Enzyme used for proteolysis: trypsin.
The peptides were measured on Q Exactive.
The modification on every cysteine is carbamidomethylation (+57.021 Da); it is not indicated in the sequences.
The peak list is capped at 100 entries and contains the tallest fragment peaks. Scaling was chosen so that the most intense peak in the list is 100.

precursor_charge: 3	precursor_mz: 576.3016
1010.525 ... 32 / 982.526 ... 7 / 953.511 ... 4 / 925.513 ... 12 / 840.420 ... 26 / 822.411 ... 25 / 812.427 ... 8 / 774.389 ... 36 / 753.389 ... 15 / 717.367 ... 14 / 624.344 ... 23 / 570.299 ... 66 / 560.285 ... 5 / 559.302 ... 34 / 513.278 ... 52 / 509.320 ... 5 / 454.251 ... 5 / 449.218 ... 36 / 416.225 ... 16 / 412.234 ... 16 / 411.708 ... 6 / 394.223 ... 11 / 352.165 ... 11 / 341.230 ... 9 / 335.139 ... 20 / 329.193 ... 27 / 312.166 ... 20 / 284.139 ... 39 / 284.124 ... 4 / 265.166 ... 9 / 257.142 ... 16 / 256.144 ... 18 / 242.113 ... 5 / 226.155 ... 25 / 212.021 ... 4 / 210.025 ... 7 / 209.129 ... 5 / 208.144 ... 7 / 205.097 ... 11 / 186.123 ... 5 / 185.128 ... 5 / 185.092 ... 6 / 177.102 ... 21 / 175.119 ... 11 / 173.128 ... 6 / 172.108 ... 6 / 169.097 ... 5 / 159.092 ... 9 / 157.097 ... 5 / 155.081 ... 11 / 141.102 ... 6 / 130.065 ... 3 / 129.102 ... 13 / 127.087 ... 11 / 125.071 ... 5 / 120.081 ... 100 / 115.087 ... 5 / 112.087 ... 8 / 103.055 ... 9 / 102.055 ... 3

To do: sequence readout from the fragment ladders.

For the precursor at m/z 576.3016 in charge state 3+, the neutral mass is 1725.883 Da.

From the C-terminus, the y series, with water plus one proton (19.018) as its origin:
y1 175.119: +156.101 = R
y3 329.193: +154.074 = a gap (could be G + P, in either order)
y4 416.225: +87.032 = S
y5 513.278: +97.053 = P
y6 570.299: +57.021 = G
y7 717.367: +147.068 = F
y8 774.389: +57.022 = G
Subtract the last y ion from the whole peptide (MH+): 952.50 = a stretch of undetermined residues

With a proton (1.007) as the starting point, the b ladder from the N-terminus reads:
b2 185.128: +184.121 = a gap (could be A + L/I, in either order)
b3 341.230: +156.102 = R
b5 509.320: +168.090 = a gap (could be A + P, in either order)
b6 624.344: +115.024 = D
b7 753.389: +129.045 = E
b8 840.420: +87.031 = S
b9 953.511: +113.091 = L/I
b10 1010.525: +57.014 = G

These steps get as far as [gap 184.121]R[gap 168.090]DESLGFGPS[gap 154.074]R, leaving the gaps open. Any L could be I.

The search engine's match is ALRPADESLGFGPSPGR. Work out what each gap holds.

184.121 = AL (calculated 184.121)
168.090 = PA (calculated 168.090)
154.074 = PG (calculated 154.074)
Total: 1725.880 Da calculated, 1725.883 Da from the precursor.

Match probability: 99%
Fragment ions: 102.055 imm. E; 112.087 imm. R-NH3; 120.081 imm. F; 127.087 int(GP-CO); 141.102 int(PA-CO); 155.081 int(GP); 157.097 int(PS-CO); 169.097 int(PA); 175.119 y1; 177.102 int(GF-CO); 185.092 int(PS); 185.128 b2; 205.097 int(GF); 242.113 int(GPS); 257.142 y5 2+; 284.124 int(PAD); 312.166 y3-NH3; 329.193 y3; 341.230 b3; 411.708 b8-H2O 2+; 416.225 y4; 509.320 b5; 513.278 y5; 570.299 y6; 624.344 b6; 717.367 y7; 753.389 b7; 774.389 y8; 812.427 a8; 822.411 b8-H2O; 840.420 b8; 925.513 a9; 953.511 b9; 982.526 a10; 1010.525 b10